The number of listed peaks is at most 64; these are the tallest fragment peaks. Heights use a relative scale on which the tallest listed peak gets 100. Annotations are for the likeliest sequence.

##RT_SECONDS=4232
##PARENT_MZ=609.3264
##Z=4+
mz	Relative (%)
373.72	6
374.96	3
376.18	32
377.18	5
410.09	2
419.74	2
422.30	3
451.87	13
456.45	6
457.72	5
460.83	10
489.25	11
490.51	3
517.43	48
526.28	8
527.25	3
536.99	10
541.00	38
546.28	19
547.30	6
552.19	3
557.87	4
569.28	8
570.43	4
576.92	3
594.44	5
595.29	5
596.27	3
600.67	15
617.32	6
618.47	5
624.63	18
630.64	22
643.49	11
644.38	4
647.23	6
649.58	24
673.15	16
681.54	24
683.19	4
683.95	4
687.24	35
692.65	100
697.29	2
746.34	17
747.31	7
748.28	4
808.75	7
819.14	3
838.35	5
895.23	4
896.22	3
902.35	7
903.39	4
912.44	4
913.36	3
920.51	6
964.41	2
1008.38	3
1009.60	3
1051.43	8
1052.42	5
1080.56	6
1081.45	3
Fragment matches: {"376.18": "y1", "489.25": "y2", "546.28": "y3", "536.99": "y8^2+", "692.65": "y11^2+", "920.51": "b6", "460.83": "b6^2+", "1051.43": "b7", "526.28": "b7^2+", "902.35": "b6-18", "377.18": "y1 isotope", "547.30": "y3 isotope", "1052.42": "b7 isotope"}
Proposed sequence: [TMT6plex]-WSNMATMPTLPETQAGIK[TMT6plex]
Probability: 99%
Other contenders: none
Mods: a TMT 6/10/11-plex tag on the N-terminus and a TMT 6/10/11-plex tag on K18 | Calculated mass: 2433.2802 Da | Share of listed intensity explained: 34% | Cleavages seen: 6 of 17 | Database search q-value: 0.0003 | Organism: Homo sapiens

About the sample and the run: organism=Homo sapiens. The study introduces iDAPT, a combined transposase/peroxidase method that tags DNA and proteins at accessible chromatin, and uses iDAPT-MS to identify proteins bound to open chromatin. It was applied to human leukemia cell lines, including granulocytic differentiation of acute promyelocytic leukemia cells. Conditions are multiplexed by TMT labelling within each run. Sample details: material: nuclear lysate; extract: streptavidin enrichment of biotin-tagged chromatin proteins. The peptides result from digestion with trypsin. Instrument: LTQ Orbitrap (fragmentation by CID). Fragment masses are of low resolution, good to about 0.5 m/z.